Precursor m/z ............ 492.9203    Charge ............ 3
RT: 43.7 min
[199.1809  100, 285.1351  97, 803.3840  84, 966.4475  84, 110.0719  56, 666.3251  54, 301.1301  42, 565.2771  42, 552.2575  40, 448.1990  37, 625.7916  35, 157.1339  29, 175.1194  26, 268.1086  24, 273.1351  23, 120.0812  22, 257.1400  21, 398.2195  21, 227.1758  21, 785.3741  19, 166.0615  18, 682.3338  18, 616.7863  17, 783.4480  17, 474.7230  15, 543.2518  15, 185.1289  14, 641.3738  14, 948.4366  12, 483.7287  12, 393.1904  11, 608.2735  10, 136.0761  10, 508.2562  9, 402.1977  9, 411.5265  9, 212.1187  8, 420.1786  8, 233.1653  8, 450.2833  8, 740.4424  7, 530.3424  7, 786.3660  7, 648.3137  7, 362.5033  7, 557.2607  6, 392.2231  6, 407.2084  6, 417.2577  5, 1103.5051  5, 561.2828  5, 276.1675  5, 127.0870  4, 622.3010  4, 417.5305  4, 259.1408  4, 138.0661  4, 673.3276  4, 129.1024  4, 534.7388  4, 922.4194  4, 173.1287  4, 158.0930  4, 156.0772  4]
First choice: IIFHYHTGTMTR
Chance of being right: 99%
Formula: C67H101N19O17S | Intensity explained: 80% | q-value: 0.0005 | From protein: F420-dependent formate dehydrogenase 1 subunit alpha (fdhA1, Q6LXQ1) | Taxon: Methanococcus maripaludis | Precursor neutral mass: 1475.739 Da | Order taken from the database: none
Peak annotations:
[199.1809  100 [a2+], 285.1351  97 [int(FH)], 803.3840  84 [y7+], 966.4475  84 [y8+], 110.0719  56 [Imm-H], 666.3251  54 [y6+], 301.1301  42 [int(HY)], 565.2771  42 [y5+], 552.2575  40 [y9++], 448.1990  37 [int(FHY)], 625.7916  35 [y10++], 157.1339  29 [?], 175.1194  26 [y1+], 268.1086  24 [?], 273.1351  23 [int(HY-CO)], 120.0812  22 [Imm-F], 257.1400  21 [int(FH-CO)], 398.2195  21 [int(IFH)], 227.1758  21 [b2+], 785.3741  19 [y7-H2O+], 166.0615  18 [?], 682.3338  18 [y11++], 616.7863  17 [y10-H2O++], 783.4480  17 [?], 474.7230  15 [y8-H2O++], 543.2518  15 [y9-H2O++], 185.1289  14 [?], 641.3738  14 [?], 948.4366  12 [y8-H2O+], 483.7287  12 [y8++], 393.1904  11 [y7-H2O++], 608.2735  10 [?], 136.0761  10 [Imm-Y], 508.2562  9 [y4+], 402.1977  9 [y7++], 411.5265  9 [?], 212.1187  8 [?], 420.1786  8 [?], 233.1653  8 [?], 450.2833  8 [?], 740.4424  7 [?], 530.3424  7 [?], 786.3660  7 [?], 648.3137  7 [y6-H2O+], 362.5033  7 [?], 557.2607  6 [?], 392.2231  6 [?], 407.2084  6 [y3+], 417.2577  5 [?], 1103.5051  5 [y9+], 561.2828  5 [int(IFHY)], 276.1675  5 [y2+], 127.0870  4 [?], 622.3010  4 [?], 417.5305  4 [y10+++], 259.1408  4 [y2-NH3+], 138.0661  4 [?], 673.3276  4 [y11-H2O++], 129.1024  4 [?], 534.7388  4 [?], 922.4194  4 [?], 173.1287  4 [?], 158.0930  4 [y1-NH3+], 156.0772  4 [?]]

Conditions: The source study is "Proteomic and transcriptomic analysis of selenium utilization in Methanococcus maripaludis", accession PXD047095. This sample is of Methanococcus maripaludis origin. Recorded for this sample: strain: JJ (DSM 2067); genome: CP026606; material: cells; medium: McSe medium. Digestion enzyme: trypsin. Spectra from Q Exactive, fragmentation method HCD.